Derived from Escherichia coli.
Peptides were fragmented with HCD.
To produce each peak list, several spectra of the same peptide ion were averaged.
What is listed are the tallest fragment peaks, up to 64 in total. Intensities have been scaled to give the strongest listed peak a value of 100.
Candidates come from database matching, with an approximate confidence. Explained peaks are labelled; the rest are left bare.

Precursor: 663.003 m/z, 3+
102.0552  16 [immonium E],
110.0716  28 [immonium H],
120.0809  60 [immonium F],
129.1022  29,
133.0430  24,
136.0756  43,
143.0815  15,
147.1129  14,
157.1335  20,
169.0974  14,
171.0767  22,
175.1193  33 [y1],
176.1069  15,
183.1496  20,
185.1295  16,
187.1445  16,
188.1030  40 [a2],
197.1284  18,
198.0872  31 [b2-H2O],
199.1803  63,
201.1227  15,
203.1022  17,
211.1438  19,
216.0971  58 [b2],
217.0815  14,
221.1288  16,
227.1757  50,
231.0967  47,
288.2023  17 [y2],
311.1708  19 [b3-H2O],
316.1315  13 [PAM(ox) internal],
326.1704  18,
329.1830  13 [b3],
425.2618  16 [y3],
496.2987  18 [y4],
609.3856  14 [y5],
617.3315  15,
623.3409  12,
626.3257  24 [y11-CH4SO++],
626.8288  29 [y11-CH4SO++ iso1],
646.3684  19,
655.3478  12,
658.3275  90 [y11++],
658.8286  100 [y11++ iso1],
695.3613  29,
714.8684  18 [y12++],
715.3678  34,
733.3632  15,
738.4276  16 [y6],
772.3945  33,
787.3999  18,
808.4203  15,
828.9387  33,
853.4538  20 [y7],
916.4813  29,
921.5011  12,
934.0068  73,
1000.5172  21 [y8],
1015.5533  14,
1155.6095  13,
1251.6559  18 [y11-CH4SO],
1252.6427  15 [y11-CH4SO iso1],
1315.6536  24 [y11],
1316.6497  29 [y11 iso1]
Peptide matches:
1. NTITELPAM(ox)FDELAHIR	99%
Modifications: oxidation on M9 | Formula: C87H139N23O28S | Calculated monoisotopic mass: 1985.9881 Da | Cleavages seen: 12 of 16 | From protein: DNA-binding transcriptional repressor YiaJ (yiaJ, P37671) | Order not shown by the fragments: N1-T2, T4-E5, P7-M9